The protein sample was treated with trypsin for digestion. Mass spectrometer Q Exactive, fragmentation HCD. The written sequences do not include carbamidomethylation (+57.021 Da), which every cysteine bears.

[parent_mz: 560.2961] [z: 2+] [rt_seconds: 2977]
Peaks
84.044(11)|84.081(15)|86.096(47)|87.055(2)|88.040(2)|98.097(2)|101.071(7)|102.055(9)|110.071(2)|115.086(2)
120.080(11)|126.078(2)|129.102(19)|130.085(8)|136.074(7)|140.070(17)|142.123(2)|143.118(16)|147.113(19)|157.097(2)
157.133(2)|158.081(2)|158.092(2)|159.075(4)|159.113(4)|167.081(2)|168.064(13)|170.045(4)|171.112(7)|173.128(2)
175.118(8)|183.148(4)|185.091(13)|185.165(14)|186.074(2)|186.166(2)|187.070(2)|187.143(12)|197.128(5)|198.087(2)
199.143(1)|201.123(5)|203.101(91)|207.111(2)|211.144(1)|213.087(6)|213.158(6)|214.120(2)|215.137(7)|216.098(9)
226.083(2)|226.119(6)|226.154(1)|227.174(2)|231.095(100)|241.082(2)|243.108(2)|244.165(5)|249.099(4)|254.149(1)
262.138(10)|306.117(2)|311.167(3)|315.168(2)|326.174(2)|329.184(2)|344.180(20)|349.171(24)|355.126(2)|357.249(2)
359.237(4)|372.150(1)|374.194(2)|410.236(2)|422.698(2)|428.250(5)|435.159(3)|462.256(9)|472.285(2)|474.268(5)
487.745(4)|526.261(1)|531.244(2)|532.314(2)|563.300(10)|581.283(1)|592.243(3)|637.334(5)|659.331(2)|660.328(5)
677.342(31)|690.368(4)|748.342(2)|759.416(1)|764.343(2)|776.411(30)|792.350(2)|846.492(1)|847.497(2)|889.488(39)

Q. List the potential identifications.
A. TELVNTLSDK
Reliability: 99%

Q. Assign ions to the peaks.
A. 84.044 = imm(E-H2O), 84.081 = imm(K-NH3), 86.096 = imm(L/I), 87.055 = imm(N), 88.040 = imm(D), 102.055 = imm(E), 129.102 = y(1)-H2O, 130.085 = y(1)-NH3, 147.113 = y(1), 173.128 = internal LS-CO, 185.165 = internal LV-CO, 187.143 = internal TL-CO, 197.128 = internal TL-H2O, 198.087 = internal NT-H2O, 201.123 = internal LS, 203.101 = a(2), 213.087 = b(2)-H2O, 213.158 = internal LV, 215.137 = internal TL, 216.098 = internal NT, 231.095 = b(2), 262.138 = y(2), 326.174 = b(3)-H2O, 344.180 = b(3), 349.171 = y(3), 428.250 = internal LVNT, 462.256 = y(4), 563.300 = y(5), 659.331 = y(6)-H2O, 677.342 = y(6), 776.411 = y(7), 889.488 = y(8)

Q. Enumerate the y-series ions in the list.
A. y1, y2, y3, y4, y5, y6, y7 and y8.

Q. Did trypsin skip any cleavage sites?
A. Count: 0.